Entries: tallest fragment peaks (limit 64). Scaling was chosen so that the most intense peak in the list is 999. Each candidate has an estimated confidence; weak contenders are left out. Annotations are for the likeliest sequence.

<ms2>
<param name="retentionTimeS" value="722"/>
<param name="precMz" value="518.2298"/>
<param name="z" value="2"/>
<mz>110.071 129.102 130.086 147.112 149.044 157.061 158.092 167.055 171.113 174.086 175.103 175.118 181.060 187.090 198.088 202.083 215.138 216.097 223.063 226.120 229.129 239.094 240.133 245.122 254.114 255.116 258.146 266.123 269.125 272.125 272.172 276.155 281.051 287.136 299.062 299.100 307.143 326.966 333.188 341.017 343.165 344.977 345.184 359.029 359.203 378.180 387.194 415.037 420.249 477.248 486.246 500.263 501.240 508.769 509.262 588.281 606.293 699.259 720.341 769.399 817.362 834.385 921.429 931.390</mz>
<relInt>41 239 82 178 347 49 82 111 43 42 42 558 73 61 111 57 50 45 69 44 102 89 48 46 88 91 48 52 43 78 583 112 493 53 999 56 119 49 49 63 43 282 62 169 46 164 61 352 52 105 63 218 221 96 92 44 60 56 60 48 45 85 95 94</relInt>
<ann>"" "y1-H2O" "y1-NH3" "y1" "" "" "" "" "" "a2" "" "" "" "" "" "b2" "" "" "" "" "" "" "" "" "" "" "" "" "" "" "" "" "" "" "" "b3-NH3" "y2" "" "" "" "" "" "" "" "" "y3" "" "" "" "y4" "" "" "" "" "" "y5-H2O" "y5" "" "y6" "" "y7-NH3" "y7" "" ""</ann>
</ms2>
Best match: NSNNEVAC[+57.0215]K - very likely, 90%
Molecular formula: C39H66N14O17S
Calculated mass: 1034.4451 Da
Matched intensity: 16%
Cleavages seen: 7 of 8
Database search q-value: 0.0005
Taxon: Homo sapiens
Order not shown by the fragments: N1-S2

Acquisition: The biological material was derived from Homo sapiens. Recorded for this sample: strain: HEK293T; material: cells; genotype: overexpression of Flag-tagged Amuc_2172; treatment: bait: Flag-Amuc_2172; extract: anti-Flag immunoprecipitation. Digested with trypsin. Instrument used: Orbitrap Fusion Lumos. Fragmentation used: HCD.